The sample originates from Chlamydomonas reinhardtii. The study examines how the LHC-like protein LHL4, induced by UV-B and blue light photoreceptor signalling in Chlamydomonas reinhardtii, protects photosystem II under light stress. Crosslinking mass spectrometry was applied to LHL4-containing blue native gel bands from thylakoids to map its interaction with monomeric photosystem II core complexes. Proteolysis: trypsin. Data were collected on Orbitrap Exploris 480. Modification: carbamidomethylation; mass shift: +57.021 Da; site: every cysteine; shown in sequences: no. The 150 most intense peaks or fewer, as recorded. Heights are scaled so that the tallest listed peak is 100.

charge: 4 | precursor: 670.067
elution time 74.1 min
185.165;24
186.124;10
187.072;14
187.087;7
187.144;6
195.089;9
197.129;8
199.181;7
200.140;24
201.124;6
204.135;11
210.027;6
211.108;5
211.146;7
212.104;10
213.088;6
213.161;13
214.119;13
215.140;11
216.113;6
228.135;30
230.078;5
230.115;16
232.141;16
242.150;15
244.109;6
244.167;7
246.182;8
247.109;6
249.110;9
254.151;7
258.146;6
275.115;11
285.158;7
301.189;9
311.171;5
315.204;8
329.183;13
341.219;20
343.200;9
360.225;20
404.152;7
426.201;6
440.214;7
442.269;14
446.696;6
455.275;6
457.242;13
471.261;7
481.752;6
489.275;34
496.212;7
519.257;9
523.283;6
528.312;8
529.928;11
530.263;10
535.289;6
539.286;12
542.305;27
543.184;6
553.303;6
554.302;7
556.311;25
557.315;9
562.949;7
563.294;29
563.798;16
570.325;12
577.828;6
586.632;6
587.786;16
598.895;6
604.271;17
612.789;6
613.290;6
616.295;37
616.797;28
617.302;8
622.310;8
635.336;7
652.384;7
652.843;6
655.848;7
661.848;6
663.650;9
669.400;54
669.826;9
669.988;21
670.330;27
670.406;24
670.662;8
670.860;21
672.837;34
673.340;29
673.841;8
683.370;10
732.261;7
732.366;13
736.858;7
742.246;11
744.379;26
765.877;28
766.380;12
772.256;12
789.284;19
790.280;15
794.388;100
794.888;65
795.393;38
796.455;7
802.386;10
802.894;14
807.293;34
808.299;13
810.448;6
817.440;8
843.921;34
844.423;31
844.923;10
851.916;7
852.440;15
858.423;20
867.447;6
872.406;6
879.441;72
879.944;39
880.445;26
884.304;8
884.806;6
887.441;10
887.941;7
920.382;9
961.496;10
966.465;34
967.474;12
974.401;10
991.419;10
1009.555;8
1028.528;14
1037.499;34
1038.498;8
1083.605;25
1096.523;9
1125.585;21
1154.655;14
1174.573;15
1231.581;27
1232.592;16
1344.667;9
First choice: TGAM(ox)NSGDGIAVGWLGHASFKDQEGR (confidence 0.99)
Formula: C113H173N35O39S | Theoretical neutral mass: 2676.2351 Da | Matched intensity: 49% | Cleavages seen: 15 of 25 | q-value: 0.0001 | From protein: Photosystem II CP47 reaction center protein (psbB, P37255) | Observed mass: 2676.239 Da | Order taken from the database: T1-A3, M4-G9, D22-E24, G25-R26
Annotated peaks:
  232.141 y2
  604.271 y5
  732.366 y6
  879.441 y7
  440.214 y7^2
  966.465 y8
  1037.499 y9
  519.257 y9^2
  1174.573 y10
  587.786 y10^2
  1231.581 y11
  616.295 y11^2
  1344.667 y12
  672.837 y12^2
  765.877 y13^2
  794.388 y14^2
  529.928 y14^3
  843.921 y15^2
  562.949 y15^3
  586.632 y16^3
  612.789 y23^4
  230.115 b3
  807.293 b9
  920.382 b10
  991.419 b11
  212.104 b3-18
  732.261 b8-18
  789.284 b9-18
  974.401 b11-17
  187.072 int EG
  195.089 int GH
  216.113 int GW-28
  228.135 int AVG
  230.078 int GDG
  242.150 int GIA
  244.109 int GW
  341.219 int GIAV
  530.263 y14^3 isotope
  616.797 y11^2 isotope
  617.302 y11^2 2nd isotope
  673.340 y12^2 isotope
  673.841 y12^2 2nd isotope
  766.380 y13^2 isotope
  790.280 b9-18 isotope
  794.888 y14^2 isotope
  795.393 y14^2 2nd isotope
  808.299 b9 isotope
  844.423 y15^2 isotope
  844.923 y15^2 2nd isotope
  880.445 y7 isotope
  967.474 y8 isotope
  1038.498 y9 isotope
  1232.592 y11 isotope